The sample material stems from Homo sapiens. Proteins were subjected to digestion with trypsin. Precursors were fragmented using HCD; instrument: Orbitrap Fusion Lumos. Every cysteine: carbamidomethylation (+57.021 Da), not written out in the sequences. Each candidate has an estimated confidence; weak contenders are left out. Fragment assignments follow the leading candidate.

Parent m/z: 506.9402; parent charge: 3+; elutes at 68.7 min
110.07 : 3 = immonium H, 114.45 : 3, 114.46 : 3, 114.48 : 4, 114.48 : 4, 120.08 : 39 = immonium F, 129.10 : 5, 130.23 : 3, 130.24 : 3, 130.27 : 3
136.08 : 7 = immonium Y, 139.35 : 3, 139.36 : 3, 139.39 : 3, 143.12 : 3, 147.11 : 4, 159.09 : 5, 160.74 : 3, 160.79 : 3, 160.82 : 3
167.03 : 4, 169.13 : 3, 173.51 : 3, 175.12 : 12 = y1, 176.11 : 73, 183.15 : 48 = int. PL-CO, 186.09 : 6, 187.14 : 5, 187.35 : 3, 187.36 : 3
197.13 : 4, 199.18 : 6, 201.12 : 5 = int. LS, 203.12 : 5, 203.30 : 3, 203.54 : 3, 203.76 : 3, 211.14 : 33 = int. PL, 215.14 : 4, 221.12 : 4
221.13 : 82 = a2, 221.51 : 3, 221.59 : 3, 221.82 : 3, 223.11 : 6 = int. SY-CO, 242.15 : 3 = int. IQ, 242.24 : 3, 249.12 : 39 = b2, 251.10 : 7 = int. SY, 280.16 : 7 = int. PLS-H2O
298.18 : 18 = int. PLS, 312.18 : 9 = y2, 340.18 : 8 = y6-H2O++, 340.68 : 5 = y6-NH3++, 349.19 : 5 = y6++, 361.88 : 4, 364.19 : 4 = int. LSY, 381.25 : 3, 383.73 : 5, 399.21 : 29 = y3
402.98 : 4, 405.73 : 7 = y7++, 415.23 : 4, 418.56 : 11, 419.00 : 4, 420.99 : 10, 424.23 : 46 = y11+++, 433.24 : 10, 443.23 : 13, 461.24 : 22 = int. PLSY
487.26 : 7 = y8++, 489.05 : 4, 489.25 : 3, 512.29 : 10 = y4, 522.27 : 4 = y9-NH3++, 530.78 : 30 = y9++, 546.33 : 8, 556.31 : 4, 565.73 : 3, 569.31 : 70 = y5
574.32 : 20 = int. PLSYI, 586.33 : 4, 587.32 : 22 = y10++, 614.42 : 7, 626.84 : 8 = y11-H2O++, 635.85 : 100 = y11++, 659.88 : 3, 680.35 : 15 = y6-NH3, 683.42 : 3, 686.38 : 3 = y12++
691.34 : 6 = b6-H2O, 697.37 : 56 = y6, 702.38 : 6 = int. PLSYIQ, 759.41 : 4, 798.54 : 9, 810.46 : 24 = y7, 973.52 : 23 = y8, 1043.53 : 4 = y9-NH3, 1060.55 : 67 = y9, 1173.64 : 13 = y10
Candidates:
1) FTPLSYIQGLSHR | very strong, 99%
Formula: C70H107N19O19 | Share of listed intensity explained: 75% | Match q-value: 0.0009 | Peptide ends: one end was not made by the enzyme